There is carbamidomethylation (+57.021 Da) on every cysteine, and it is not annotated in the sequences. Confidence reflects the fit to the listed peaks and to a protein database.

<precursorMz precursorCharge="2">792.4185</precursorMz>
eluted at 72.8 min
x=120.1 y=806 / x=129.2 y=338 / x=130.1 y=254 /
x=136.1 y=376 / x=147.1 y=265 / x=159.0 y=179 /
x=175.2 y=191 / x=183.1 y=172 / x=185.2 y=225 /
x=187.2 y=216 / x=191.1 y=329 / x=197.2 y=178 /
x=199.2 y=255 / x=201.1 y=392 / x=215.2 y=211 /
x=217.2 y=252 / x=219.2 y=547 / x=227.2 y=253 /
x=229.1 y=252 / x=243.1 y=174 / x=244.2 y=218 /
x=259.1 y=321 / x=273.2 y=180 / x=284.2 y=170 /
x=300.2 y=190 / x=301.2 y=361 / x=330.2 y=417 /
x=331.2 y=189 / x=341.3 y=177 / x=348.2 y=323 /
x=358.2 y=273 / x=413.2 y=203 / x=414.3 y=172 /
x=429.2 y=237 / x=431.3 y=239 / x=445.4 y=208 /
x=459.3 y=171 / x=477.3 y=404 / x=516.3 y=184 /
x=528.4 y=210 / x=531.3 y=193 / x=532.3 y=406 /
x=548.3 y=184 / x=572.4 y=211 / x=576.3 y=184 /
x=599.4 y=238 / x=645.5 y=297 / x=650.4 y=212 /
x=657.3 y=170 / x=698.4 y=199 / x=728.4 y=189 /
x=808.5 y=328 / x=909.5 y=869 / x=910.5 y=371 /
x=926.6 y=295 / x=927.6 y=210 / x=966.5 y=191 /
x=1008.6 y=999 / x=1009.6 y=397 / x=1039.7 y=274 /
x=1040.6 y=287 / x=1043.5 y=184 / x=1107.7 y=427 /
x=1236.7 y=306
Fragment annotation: 147.1 y1, 445.4 y4, 532.3 y5, 645.5 y6, 808.5 y7, 909.5 y8, 1008.6 y9, 1107.7 y10, 1236.7 y11, 219.2 b2, 348.2 b3, 477.3 b4, 576.3 b5, 129.2 y1-H2O, 201.1 b2-H2O, 330.2 b3-H2O, 459.3 b4-H2O, 657.3 b6-H2O, 191.1 a2, 548.3 a5, 136.1 immonium Y, 910.5 y8 isotope, 1009.6 y9 isotope
Proposed peptide: FAEEVVTYISNALK
Probability correct: 99%
Mods: none; Molecular formula: C73H114N16O23; Monoisotopic mass: 1582.8243 Da; Error: -1.2 ppm; Bonds covered: 10 of 13; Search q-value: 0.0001; From protein: Uncharacterized protein (A0A913XIZ7); Position in protein: 304-317; Organism: Exaiptasia diaphana

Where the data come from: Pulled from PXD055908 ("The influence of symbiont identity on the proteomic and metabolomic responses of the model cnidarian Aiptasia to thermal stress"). Material from Exaiptasia diaphana was analysed. Conditions of this sample: material: host tissue fraction (symbionts removed). The proteins underwent trypsin digestion. Mass spectrometer: Orbitrap Fusion Lumos. Fragmentation method: HCD. Expect fragment mass errors of up to 0.5 m/z.